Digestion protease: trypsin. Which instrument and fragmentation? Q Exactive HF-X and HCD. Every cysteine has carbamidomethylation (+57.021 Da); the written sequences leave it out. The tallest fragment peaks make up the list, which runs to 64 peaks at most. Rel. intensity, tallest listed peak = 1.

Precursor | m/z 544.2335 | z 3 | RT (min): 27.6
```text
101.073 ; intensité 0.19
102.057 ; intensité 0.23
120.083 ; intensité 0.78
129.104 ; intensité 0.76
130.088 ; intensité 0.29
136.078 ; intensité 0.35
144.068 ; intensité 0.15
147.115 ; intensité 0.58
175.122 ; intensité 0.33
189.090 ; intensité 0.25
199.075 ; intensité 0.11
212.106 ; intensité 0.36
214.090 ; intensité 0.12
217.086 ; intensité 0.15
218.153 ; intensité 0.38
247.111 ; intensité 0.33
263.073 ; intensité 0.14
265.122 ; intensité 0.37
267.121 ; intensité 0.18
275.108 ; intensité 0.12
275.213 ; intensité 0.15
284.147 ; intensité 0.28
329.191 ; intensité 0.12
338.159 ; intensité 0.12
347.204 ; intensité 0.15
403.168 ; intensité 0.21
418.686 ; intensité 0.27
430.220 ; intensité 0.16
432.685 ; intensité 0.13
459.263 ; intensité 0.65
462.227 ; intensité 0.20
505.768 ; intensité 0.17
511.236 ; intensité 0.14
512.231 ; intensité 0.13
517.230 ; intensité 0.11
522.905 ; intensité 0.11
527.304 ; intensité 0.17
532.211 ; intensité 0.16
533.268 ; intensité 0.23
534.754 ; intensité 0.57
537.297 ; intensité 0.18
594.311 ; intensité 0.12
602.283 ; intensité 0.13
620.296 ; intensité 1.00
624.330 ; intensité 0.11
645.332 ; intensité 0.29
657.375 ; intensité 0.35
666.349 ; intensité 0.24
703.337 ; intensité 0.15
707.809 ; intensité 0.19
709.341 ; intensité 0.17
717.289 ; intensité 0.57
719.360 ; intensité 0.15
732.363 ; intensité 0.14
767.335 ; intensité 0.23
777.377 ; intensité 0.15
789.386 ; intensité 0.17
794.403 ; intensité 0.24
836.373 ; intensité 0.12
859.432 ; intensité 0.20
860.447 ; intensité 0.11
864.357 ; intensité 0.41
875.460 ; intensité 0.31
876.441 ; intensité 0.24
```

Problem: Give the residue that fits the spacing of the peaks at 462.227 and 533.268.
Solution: Delta = 71.041; match: alanine (A) (residue mass 71.037).

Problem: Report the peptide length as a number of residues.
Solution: A total of 14 residues.

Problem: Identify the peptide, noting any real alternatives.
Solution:
1. DTDRDNFM[Oxidation]SADEAK (confidence 99%)

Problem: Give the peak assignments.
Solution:
102.057 → Imm-E
120.083 → Imm-F
129.104 → y1-H2O
130.088 → y1-NH3
147.115 → y1
189.090 → a2
199.075 → b2-H2O
217.086 → b2
218.153 → y2
329.191 → y3-H2O
432.685 → b7++
462.227 → y4
522.905 → prec-CH4SO+++
533.268 → y5
602.283 → y6-H2O
620.296 → y6
703.337 → y7-CH4SO
707.809 → y12++
717.289 → b6
767.335 → y7
864.357 → b7

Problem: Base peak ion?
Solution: At m/z 620.296 the ion is y6, which denotes the last 6 residues (SADEAK), charge 1+.